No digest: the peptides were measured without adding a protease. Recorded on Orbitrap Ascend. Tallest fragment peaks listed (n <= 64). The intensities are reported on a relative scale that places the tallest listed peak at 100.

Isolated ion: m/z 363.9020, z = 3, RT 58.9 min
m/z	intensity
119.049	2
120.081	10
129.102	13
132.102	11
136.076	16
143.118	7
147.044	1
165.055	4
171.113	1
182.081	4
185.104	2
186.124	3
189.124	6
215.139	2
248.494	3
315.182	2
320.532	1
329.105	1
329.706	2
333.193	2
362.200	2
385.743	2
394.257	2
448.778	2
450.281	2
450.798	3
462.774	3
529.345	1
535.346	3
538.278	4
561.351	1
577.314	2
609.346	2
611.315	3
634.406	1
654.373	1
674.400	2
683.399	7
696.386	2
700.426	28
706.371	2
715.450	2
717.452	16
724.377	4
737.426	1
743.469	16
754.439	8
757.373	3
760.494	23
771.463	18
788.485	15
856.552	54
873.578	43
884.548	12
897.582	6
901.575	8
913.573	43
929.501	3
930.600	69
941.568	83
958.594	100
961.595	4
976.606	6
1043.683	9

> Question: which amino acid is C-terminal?
The residue is leucine or isoleucine (L/I).

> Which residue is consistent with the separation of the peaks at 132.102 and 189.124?
The gap comes to 57.022. The residue that fits is glycine (G), residue mass 57.021.

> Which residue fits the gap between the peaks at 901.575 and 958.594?
Measured gap 57.019 versus residue mass 57.021: a match to glycine (G).

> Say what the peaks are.
958.594 -> b8 | 941.568 -> b8-17 | 930.600 -> a8 | 873.578 -> a7 | 700.426 -> b5-17 | 760.494 -> a6 | 771.463 -> b6-17 | 136.076 -> Y immonium | 717.452 -> b5 | 788.485 -> b6 | 884.548 -> b7-17 | 132.102 -> y1 | 901.575 -> b7 | 189.124 -> y2 | 961.595 -> y8 | 385.743 -> b6-18^2 | 561.351 -> b4 | 529.345 -> y5 | 171.113 -> y2-18

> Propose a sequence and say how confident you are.
KRYLRALGL (0.99)

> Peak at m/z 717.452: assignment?
The peak at m/z 717.452 is b5: the first 5 residues (KRYLR), charge 1+.

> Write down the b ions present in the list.
b4, b5, b6, b7 and b8.

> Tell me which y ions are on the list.
y1, y2, y5 and y8.

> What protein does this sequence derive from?
Transducin beta-like protein 3 (TBL3, Q12788), residues 664 to 672.